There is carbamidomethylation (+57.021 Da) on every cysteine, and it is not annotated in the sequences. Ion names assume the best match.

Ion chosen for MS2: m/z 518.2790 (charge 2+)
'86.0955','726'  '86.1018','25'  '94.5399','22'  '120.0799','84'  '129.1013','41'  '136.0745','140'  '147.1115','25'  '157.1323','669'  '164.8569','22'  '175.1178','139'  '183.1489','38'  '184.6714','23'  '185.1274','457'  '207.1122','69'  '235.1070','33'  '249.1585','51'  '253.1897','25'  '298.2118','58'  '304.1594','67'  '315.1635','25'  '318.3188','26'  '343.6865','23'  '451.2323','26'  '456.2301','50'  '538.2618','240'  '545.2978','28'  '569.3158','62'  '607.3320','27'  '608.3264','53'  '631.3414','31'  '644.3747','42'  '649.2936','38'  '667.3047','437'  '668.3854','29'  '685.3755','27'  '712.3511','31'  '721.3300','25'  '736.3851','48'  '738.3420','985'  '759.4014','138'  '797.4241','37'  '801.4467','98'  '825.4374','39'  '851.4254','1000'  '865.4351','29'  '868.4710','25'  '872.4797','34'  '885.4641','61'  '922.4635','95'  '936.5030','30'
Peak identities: 175.1178 -> y_1 +R; 304.1594 -> y_2 +E; 451.2323 -> y_3 +F; 538.2618 -> y_4 +S; 667.3047 -> y_5 +E; 738.3420 -> y_6 +A; 851.4254 -> y_7 +I; 185.1274 -> b_2 +AI; 298.2118 -> b_3 +I; 649.2936 -> y_5-H2O; 157.1323 -> a_2; 207.1122 -> int SF-CO; 235.1070 -> int SF; 86.0955 -> imm(L/I); 120.0799 -> imm(F)
Interpretation: AIIAESFER [99%]
Mods: none | Monoisotopic mass: 1034.5397 Da | Precursor error: +3.7 ppm | Matched intensity: 77% | Bond coverage: 7 of 8 | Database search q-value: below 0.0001 | Species: Toxoplasma gondii | Observed mass: 1034.543 Da | Order taken from the database: A1-I2

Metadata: The sample derives from Toxoplasma gondii ME49. The sample: strain: ME49; extract: in-gel tryptic digest. Proteolysis: trypsin. Analysis was carried out on Orbitrap Eclipse.